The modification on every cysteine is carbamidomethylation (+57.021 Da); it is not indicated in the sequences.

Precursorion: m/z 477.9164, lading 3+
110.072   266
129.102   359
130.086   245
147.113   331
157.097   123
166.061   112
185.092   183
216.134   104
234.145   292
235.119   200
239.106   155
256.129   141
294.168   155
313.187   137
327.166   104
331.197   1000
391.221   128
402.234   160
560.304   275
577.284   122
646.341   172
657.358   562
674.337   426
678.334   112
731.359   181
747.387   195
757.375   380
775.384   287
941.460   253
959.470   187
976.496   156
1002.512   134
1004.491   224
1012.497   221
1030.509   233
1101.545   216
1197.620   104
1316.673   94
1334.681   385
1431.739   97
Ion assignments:
imm. H: 110.07
y1-H2O: 129.10
y1-NH3: 130.09
y1: 147.11
y3-H2O^2: 157.10
int(PS): 185.09
y2-H2O: 216.13
y2: 234.15
b2: 235.12
int(PSA): 256.13
int(HR): 294.17
y3-H2O: 313.19
int(PSAA): 327.17
y3: 331.20
b3: 391.22
y4: 402.23
y6: 560.30
a6: 646.34
y7: 657.36
b6: 674.34
a7: 747.39
b7-H2O: 757.38
b7: 775.38
b9-H2O: 941.46
b9: 959.47
a10: 1002.51
b10-H2O: 1012.50
b10: 1030.51
b11: 1101.55
y12: 1197.62
y13-H2O: 1316.67
y13: 1334.68
parent: 1431.74
Shortlist:
1) PHRPGETPSAAPSK (firm, 99%)
Modifications: none
Formula: C61H98N20O20
Intensity explained: 88%
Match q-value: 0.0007
Neutral mass: 1430.727 Da
Residues the ladder does not order: P4-E6

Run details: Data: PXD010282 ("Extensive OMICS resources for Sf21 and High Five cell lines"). The study covers Spodoptera frugiperda and Trichoplusia ni. The digesting enzyme was trypsin. Fragment peaks have been charge-reduced to 1+ wherever their charge could be determined.